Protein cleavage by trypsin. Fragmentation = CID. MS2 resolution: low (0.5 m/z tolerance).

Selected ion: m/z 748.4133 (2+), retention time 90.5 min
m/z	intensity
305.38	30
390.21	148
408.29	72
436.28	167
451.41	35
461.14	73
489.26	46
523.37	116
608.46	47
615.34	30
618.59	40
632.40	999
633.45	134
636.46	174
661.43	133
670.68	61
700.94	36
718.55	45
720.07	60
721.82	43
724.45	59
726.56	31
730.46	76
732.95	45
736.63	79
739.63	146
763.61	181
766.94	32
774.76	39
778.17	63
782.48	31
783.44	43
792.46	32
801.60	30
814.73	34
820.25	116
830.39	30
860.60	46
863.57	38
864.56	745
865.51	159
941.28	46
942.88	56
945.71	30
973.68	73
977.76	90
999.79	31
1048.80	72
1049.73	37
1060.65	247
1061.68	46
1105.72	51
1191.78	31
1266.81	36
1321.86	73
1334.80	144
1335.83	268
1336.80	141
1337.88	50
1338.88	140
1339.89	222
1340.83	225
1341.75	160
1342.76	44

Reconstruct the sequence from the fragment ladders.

In neutral form, the 2+ precursor at m/z 748.4133 has a mass of 1494.812 Da.

For the y series, read from the C-terminus and start from water plus a proton (19.018):
y 632.40: +613.38 = residues left unassigned
y 860.60: +228.20 = a gap that could be D + L/I, or E + V, or M + P, or N + N
y 973.68: +113.08 = L/I
y 1060.65: +86.97 = S
From the last y ion up to MH+: 435.17 = M with the terminal +304.21

b series, read from the N-terminus, starting from a proton (1.007):
b1 436.28: +435.27 = M with the terminal +304.21
b2 523.37: +87.09 = S
b3 636.46: +113.09 = L/I
b5 864.56: +228.10 = a gap that could be D + L/I, or E + V, or M + P, or N + N
b6 977.76: +113.20 = L/I
b7 1048.80: +71.04 = A
b8 1105.72: +56.92 = G
b10 1321.86: +216.14 = a gap that could be D + T, or E + S
From the last b ion to the whole peptide (MH+ - H2O): 155.95 = R

Partial sequence: (+304.21)-MSL[228.10 Da]LAG[216.14 Da]R. L = Leu or Ile.

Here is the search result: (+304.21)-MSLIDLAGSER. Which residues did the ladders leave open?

228.10 = ID (calculated 228.111)
216.14 = SE (calculated 216.075)
The peptide's calculated mass is 1494.804 Da.

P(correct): 0.99
What each peak is: 632.40 -> y6, 860.60 -> y8, 973.68 -> y9, 1060.65 -> y10, 436.28 -> b1, 523.37 -> b2, 636.46 -> b3, 864.56 -> b5, 977.76 -> b6, 1048.80 -> b7, 1105.72 -> b8, 1321.86 -> b10, 615.34 -> y6-NH3, 730.46 -> y7-NH3, 408.29 -> a1, 608.46 -> a3, 739.63 -> precursor-H2O 2+, 633.45 -> y6 M+1, 865.51 -> b5 M+1, 1049.73 -> b7 M+1, 1061.68 -> y10 M+1